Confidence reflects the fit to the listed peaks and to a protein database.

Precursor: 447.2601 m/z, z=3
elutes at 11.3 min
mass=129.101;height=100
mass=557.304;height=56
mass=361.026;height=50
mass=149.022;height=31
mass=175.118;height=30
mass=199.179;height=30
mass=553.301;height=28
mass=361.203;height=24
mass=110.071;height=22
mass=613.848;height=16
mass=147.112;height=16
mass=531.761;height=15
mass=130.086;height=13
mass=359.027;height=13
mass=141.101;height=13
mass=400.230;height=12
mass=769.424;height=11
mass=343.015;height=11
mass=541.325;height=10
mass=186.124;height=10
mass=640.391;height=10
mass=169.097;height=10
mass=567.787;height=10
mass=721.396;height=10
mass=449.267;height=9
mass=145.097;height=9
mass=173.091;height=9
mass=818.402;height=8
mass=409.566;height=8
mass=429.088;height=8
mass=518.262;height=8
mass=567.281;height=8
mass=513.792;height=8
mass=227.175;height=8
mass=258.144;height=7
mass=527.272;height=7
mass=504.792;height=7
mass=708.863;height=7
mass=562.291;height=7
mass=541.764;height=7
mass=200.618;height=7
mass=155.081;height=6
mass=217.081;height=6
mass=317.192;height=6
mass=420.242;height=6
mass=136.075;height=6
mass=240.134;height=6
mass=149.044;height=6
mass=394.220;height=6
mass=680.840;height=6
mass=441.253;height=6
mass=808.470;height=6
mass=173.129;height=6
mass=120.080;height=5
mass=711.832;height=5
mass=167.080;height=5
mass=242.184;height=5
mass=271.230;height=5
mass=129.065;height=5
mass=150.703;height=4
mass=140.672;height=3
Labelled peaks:
175.12 y1
541.33 y4
640.39 y5
769.42 y6
449.27 y7(2+)
513.79 y8(2+)
557.30 y9(2+)
613.85 y10(2+)
409.57 y10(3+)
227.18 b2
400.23 b7(2+)
504.79 y8-H2O(2+)
199.18 a2
441.25 precursor-H2O(3+)
110.07 immonium H
Proposed peptide: LLSEKEVHTKR
Probability: 0.99
Competing matches: none close
Formula: C58H102N18O18; Calculated mass: 1338.7619 Da; Precursor error: -2.6 ppm; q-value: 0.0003; Taxon: Homo sapiens

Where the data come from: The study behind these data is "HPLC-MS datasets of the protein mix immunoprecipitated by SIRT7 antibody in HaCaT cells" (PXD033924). Material from Homo sapiens was analysed. Sample conditions: strain: HaCaT; material: keratinocyte cell lysate; medium: DMEM with 10% fetal bovine serum. The enzyme used for digestion was trypsin. For these measurements the instrument was Orbitrap Fusion and fragmentation was done by HCD.